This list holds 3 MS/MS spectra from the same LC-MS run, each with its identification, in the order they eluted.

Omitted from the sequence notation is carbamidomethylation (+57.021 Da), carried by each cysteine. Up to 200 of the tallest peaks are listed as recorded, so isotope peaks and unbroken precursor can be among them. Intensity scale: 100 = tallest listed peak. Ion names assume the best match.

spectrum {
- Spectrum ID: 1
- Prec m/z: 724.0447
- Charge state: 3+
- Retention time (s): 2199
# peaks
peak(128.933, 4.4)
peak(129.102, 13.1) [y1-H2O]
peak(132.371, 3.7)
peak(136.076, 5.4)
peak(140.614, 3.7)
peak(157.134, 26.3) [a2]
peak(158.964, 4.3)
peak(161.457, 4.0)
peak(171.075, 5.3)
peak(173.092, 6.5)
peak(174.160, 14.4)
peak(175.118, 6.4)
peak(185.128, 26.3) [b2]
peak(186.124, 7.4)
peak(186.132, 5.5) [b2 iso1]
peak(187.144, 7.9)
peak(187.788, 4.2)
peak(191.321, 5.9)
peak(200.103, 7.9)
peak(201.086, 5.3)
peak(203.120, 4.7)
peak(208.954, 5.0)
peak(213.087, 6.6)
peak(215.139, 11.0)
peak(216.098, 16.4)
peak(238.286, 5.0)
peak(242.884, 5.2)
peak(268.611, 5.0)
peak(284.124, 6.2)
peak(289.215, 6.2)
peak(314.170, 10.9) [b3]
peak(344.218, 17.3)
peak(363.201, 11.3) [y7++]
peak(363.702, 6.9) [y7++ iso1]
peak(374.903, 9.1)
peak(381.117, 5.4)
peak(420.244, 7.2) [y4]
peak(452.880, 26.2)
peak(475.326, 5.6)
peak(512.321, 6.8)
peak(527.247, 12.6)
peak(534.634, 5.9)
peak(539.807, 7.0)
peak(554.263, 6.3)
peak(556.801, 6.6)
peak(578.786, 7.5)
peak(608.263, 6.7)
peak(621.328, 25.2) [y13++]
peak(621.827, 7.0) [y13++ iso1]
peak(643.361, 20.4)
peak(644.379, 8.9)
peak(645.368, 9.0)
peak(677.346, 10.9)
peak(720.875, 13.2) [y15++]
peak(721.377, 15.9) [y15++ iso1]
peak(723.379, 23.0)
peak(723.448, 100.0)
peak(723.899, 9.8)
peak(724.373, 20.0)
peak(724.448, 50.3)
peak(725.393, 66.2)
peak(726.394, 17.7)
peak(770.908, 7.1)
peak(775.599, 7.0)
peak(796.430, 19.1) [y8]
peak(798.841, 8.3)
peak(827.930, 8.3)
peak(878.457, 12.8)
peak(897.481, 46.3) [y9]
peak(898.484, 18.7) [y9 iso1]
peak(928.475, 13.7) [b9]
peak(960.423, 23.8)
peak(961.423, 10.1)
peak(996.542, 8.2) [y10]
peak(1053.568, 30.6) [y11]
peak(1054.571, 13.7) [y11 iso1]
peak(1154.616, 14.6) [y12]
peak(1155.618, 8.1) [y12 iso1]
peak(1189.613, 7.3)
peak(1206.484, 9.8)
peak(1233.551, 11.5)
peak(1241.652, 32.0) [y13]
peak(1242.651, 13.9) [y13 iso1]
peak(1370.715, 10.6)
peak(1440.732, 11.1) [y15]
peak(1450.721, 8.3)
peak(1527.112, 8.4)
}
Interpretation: IAETTNVAQSTGVTAPHATATK with an M+1 precursor
Match confidence: 95%
Next best: none
Elemental formula: C91H153N27O34; Theoretical neutral mass: 2168.1073 Da

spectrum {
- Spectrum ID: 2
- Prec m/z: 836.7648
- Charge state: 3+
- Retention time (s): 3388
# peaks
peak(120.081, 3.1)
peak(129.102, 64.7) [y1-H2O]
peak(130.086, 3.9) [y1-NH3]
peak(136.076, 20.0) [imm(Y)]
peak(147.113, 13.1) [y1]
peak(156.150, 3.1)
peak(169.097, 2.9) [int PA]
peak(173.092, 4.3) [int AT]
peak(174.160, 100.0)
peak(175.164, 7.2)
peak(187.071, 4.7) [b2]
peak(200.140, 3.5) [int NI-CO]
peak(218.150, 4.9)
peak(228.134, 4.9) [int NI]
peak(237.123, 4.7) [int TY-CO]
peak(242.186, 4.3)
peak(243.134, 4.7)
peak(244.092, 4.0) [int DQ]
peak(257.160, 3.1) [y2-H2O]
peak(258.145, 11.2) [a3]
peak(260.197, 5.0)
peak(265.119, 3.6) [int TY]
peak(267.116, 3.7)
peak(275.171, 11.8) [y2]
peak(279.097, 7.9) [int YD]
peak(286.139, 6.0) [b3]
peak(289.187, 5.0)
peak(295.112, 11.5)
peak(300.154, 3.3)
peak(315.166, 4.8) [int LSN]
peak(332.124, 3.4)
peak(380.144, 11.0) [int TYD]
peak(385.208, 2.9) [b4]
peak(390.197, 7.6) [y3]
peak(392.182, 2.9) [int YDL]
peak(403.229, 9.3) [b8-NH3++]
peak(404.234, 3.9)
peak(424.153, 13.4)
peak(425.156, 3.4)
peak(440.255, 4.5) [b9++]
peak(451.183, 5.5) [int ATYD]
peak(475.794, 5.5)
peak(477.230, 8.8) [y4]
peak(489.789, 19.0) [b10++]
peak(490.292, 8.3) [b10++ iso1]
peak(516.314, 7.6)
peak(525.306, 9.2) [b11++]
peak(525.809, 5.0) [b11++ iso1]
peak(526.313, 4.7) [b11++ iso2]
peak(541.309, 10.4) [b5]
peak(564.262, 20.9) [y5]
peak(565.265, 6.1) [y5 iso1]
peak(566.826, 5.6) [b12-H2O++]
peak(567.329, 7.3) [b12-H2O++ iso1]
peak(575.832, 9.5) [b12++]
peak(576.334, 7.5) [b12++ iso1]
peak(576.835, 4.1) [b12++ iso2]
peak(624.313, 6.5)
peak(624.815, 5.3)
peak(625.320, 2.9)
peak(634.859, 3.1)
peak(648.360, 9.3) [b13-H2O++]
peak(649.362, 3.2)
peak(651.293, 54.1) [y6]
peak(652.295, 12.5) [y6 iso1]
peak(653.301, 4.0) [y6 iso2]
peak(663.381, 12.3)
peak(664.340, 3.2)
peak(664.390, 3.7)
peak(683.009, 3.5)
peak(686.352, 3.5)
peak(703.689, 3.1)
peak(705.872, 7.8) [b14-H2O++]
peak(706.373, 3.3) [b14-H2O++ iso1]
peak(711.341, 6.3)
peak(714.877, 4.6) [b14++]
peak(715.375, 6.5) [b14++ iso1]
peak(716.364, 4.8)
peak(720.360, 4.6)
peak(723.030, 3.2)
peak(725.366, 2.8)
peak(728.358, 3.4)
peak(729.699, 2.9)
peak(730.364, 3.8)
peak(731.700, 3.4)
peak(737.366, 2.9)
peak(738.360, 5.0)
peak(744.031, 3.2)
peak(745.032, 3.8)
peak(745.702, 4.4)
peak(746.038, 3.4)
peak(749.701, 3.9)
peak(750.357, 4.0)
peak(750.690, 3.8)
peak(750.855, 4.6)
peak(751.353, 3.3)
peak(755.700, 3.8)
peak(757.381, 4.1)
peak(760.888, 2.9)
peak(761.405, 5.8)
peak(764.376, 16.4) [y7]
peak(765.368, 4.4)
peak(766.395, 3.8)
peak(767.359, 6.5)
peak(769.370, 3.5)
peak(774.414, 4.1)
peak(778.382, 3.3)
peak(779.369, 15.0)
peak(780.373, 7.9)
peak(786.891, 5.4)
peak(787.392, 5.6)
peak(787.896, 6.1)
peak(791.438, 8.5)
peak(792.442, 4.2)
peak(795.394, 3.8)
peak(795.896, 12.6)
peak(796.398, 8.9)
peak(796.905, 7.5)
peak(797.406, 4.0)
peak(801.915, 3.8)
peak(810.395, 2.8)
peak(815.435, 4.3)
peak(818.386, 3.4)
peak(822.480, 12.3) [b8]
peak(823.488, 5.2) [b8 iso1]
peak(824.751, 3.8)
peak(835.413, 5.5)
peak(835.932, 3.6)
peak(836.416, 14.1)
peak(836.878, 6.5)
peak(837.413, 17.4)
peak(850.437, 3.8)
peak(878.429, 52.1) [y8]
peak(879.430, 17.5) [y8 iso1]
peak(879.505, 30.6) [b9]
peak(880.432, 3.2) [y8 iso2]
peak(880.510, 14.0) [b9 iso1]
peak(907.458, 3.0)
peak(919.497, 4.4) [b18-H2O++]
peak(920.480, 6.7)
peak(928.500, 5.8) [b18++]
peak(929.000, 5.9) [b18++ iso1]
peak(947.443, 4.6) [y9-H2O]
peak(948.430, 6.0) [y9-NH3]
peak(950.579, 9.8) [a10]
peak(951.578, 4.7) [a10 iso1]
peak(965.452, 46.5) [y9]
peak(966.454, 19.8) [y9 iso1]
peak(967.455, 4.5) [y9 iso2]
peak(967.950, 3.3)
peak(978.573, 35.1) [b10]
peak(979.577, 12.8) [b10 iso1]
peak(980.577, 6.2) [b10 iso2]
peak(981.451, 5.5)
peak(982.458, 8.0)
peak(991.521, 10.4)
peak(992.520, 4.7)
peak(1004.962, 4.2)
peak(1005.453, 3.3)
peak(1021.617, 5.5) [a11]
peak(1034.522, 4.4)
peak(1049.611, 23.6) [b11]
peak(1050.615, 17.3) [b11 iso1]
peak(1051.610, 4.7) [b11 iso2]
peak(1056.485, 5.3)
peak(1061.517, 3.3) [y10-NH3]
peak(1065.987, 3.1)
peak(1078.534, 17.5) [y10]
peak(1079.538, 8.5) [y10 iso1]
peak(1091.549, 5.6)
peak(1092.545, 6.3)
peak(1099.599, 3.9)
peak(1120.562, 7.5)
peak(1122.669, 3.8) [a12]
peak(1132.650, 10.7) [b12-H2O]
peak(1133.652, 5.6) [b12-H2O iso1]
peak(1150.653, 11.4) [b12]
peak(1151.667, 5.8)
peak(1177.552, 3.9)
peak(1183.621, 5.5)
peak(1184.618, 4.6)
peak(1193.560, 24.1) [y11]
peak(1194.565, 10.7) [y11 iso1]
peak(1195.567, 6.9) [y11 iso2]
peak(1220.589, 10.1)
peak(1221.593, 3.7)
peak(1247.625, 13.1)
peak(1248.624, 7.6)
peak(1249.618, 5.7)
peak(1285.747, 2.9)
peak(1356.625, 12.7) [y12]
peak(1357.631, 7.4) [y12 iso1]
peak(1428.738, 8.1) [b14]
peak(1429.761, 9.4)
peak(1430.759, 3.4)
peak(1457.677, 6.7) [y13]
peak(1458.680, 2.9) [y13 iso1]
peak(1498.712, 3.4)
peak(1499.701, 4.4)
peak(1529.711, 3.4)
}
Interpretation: GEVVRPALGVATYDLSNISSSDQK with an M+2 precursor
Match confidence: 99%
Next best: none
Elemental formula: C107H176N30O39; Theoretical neutral mass: 2505.2711 Da

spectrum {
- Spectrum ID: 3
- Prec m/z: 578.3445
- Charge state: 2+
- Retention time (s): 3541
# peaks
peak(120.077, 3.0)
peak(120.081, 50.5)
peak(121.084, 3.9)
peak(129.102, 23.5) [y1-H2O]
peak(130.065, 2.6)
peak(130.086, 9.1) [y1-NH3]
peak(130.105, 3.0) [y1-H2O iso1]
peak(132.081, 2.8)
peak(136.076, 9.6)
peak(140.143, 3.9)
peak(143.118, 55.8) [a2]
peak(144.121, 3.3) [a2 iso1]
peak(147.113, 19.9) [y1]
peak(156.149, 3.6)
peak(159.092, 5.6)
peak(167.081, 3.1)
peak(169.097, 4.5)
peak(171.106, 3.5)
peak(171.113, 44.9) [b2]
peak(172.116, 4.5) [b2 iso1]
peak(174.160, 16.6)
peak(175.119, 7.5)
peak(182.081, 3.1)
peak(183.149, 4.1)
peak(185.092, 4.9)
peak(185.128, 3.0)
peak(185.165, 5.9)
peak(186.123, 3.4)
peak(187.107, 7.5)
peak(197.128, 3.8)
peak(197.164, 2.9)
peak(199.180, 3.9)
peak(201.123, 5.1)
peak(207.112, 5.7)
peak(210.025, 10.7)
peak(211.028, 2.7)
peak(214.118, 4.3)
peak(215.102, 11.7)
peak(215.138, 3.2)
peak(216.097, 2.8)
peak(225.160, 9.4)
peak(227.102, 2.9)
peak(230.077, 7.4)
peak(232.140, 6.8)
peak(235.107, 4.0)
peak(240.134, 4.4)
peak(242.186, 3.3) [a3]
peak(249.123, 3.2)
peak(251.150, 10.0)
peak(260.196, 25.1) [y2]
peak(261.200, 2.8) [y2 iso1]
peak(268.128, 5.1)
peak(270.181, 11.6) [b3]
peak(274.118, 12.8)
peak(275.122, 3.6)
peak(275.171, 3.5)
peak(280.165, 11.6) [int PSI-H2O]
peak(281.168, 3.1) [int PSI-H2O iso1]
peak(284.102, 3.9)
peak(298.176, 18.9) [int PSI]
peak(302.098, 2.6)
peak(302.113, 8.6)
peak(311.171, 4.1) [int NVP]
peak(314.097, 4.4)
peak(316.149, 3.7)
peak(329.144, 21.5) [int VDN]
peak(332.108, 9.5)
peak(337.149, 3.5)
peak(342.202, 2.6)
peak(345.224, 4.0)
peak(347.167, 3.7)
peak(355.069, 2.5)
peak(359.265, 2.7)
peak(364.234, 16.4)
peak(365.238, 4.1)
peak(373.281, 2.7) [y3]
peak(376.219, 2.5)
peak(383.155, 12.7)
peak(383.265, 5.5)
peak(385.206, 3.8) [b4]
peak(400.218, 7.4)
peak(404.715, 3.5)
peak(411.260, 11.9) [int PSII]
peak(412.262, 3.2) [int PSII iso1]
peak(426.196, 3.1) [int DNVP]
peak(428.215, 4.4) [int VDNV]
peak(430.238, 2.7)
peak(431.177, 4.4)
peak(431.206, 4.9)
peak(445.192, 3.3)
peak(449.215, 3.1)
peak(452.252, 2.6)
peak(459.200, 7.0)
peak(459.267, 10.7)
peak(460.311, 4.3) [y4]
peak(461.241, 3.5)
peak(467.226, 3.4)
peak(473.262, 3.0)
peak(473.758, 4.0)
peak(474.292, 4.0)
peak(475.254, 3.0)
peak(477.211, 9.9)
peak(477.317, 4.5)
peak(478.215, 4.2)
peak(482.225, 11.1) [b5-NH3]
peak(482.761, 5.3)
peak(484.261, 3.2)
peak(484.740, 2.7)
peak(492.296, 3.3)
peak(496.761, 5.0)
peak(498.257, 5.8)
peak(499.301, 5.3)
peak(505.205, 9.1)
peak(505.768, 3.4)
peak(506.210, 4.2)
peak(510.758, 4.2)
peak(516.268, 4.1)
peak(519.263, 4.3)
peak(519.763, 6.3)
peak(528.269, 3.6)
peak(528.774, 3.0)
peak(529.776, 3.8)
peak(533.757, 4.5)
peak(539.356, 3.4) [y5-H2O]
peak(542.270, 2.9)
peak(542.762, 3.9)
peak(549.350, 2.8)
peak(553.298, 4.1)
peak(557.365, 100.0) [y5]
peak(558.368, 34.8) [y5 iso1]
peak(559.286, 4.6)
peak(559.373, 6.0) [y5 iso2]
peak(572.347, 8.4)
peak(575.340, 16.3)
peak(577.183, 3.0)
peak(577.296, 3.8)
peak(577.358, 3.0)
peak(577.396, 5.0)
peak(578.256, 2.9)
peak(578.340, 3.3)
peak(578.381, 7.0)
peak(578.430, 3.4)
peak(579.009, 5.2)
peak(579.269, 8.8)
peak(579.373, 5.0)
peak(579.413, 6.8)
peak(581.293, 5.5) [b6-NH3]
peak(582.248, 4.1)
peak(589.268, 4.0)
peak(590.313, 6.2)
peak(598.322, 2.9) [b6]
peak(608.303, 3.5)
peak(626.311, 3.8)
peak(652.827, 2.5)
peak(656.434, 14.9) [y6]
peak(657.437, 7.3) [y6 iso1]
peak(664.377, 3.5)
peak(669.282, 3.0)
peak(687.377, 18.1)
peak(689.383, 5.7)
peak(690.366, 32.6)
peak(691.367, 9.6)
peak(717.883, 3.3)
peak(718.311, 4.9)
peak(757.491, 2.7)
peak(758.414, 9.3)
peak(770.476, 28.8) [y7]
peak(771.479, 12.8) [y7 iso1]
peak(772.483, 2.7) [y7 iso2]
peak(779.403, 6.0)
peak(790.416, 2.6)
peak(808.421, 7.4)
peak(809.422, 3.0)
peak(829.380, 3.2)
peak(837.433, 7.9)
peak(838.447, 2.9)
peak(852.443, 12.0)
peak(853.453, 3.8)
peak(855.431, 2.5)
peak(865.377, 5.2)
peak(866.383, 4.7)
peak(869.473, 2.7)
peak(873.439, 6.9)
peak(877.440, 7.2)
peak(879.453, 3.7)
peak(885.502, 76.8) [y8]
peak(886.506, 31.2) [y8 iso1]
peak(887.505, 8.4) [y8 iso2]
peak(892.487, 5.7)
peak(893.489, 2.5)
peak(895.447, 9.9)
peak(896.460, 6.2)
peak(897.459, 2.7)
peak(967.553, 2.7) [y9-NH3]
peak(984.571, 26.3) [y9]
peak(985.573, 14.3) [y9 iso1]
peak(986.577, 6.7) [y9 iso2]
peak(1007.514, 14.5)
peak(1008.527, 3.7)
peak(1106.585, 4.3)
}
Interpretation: GLVDNVPSIIK with an M+1 precursor
Match confidence: 99%
Next best: none
Elemental formula: C52H91N13O16; Theoretical neutral mass: 1153.6707 Da

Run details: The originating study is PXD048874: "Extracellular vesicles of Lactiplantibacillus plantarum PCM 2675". Proteins carried in extracellular vesicles of the probiotic Lactiplantibacillus plantarum PCM 2675 were identified by shotgun proteomics. Vesicles were isolated from cells grown on MRS agar, and two biological replicates were analysed; there is no comparison group in this dataset. Conditions of this sample: organism: Lactiplantibacillus plantarum; strain: PCM 2675; material: extracellular vesicles; medium: MRS agar. enzyme=trypsin. The data come from Q Exactive HF.